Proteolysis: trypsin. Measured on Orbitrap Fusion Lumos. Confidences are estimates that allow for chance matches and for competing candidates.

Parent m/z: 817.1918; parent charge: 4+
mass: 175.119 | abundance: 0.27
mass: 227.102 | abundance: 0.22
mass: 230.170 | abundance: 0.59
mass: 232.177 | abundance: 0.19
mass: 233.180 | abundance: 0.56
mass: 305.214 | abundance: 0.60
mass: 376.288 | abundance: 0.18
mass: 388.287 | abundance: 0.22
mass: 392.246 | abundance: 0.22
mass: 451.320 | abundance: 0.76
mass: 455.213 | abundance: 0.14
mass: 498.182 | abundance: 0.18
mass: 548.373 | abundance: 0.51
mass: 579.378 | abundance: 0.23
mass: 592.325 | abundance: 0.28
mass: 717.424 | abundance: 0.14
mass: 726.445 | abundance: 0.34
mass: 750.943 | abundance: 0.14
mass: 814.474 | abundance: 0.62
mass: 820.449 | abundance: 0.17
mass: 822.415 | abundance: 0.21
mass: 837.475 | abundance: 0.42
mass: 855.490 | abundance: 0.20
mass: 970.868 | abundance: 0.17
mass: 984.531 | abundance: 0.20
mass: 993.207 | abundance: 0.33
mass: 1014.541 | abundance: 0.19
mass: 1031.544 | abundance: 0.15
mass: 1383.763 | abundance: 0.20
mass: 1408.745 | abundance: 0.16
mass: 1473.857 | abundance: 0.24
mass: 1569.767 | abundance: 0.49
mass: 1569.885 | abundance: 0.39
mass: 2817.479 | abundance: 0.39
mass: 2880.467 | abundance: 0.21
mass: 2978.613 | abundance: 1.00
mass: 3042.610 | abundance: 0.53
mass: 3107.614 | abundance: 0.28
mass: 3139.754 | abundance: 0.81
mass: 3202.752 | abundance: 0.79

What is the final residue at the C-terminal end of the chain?
Lysine (K)

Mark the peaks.
y1+ +K[TMTpro] 451.320
y2+ +Q 579.378
y3+ +F 726.445
y4+ +E 855.490
y5+ +E 984.531
b1+ +[TMTpro]-S 392.246
b3+ +AE 592.325
b5+ +TE 822.415
b7+ +K[TMTpro]E 1383.763
y4-H2O+ 837.475
cleaved tag 305.214

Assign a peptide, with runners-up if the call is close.
[TMTpro]-SAETEK[TMTpro]EM[Oxidation]ATM[Oxidation]K[TMTpro]EEFQK[TMTpro] - 0.99